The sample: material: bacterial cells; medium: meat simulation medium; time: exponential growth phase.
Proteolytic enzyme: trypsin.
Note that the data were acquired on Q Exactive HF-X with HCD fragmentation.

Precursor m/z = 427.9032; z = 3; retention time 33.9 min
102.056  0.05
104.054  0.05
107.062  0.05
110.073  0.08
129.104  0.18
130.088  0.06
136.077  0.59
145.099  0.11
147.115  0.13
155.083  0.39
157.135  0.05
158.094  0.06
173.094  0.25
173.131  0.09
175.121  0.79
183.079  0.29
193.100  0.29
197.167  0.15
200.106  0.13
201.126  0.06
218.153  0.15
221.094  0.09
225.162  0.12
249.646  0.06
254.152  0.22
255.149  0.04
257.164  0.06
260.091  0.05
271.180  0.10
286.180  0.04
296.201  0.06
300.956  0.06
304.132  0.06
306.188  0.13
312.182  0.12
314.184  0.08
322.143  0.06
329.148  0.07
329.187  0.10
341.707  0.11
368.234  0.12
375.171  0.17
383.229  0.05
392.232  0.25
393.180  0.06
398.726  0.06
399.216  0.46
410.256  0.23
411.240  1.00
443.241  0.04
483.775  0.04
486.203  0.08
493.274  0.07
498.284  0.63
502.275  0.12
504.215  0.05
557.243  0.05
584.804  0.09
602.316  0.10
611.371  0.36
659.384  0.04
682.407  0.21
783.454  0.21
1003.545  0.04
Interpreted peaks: imm(E) at 102.056 | imm(H) at 110.073 | y1-H2O at 129.104 | y1-NH3 at 130.088 | y1 at 147.115 | a2 at 173.131 | b2 at 201.126 | y2 at 218.153 | y3-H2O at 329.187 | y7++ at 398.726 | y9++ at 483.775 | y11++ at 584.804 | y6 at 659.384
Leading candidate: LSDGLHQAIEAK, 90%
PTMs: none | Elemental formula: C55H92N16O19 | Intensity explained: 11% | Cleavages seen: 7 of 11 | Measured neutral mass: 1280.688 Da | Order not shown by the fragments: G4-L5, Q7-E10